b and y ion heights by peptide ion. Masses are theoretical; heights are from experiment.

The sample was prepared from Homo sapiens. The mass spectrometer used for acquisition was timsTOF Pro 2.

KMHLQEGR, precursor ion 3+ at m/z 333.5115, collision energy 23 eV
232.140	52	y2
361.183	33	y3
397.202	34	b3
489.242	74	y4
510.286	31	b4
602.326	100	y5
739.385	21	y6